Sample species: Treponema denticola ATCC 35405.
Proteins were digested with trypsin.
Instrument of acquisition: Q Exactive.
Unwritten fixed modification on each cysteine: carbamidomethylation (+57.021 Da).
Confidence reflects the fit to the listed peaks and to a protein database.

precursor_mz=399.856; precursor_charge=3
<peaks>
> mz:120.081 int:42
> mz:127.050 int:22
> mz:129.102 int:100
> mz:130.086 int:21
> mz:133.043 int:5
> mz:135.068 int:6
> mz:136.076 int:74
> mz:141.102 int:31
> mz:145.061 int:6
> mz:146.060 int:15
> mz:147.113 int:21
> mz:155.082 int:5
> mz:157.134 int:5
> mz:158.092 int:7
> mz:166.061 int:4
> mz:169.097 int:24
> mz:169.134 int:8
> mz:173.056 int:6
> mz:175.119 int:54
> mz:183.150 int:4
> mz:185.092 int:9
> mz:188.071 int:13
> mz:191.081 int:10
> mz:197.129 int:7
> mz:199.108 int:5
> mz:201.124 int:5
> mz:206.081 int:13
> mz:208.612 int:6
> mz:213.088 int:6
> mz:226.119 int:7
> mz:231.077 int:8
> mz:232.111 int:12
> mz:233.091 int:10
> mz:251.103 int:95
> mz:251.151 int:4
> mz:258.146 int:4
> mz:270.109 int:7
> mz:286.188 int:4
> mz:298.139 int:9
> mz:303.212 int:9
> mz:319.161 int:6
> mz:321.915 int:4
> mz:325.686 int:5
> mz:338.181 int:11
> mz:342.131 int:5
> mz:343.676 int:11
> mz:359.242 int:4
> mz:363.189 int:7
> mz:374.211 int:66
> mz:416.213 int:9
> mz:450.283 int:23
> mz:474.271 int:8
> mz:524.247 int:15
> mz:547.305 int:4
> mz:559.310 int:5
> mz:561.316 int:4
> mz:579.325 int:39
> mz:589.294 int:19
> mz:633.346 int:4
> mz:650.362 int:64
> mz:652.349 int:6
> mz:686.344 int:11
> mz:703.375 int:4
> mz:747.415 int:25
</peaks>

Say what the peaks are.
{"175.12": "y1 +R", "303.21": "y2 +K", "450.28": "y3 +F", "579.33": "y4 +E", "650.36": "y5 +A", "325.69": "y5(2+)", "747.42": "y6 +P", "374.21": "y6(2+)", "158.09": "y1-NH3", "286.19": "y2-NH3", "561.32": "y4-H2O", "251.10": "a2", "141.10": "int PA-CO", "145.06": "int GD-CO", "169.10": "int PA", "173.06": "int GD", "185.09": "int DP-CO", "213.09": "int DP", "270.11": "int GDP", "298.14": "int PAE", "120.08": "imm F", "136.08": "imm Y"}

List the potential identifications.
DYGDPAEFKR, 99%

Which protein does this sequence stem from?
AAA+ ATPase domain-containing protein (TDE_0582, Q73Q62), residues 62 to 71.